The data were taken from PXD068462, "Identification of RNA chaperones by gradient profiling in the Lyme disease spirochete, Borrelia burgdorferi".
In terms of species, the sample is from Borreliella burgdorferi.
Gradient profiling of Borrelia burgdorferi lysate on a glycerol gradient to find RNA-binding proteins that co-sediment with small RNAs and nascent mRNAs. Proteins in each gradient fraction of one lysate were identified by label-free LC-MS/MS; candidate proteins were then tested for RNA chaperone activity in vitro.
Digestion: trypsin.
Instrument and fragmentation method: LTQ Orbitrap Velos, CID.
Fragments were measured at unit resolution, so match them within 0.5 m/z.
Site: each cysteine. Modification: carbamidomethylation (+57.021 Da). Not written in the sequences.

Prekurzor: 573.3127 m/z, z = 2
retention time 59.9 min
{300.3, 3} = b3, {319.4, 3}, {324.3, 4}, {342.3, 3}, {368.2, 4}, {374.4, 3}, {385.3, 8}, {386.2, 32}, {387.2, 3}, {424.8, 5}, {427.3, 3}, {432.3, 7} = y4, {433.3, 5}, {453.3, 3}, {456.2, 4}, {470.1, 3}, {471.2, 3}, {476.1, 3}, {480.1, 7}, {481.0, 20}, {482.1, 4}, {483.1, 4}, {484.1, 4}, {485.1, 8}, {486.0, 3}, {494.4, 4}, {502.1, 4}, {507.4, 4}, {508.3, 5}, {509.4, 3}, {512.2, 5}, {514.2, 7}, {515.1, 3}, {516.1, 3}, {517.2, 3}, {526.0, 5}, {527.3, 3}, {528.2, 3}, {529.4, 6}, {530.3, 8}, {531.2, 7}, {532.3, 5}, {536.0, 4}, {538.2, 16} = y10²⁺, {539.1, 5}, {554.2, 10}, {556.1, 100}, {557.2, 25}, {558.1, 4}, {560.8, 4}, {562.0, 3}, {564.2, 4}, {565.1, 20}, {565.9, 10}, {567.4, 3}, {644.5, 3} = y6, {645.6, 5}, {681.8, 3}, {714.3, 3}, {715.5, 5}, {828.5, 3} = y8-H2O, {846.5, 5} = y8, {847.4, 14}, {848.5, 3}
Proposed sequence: ADIN(+0.98)SLVLSGR
Confidence in the match: 90%
Not ruled out: none close
Modifications: deamidation on N4; Elemental formula: C48H84N14O18; Precursor error: +1.8 ppm; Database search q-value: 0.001; Protein match: Single-stranded DNA-binding protein (ssb, O51141); Species: Borreliella burgdorferi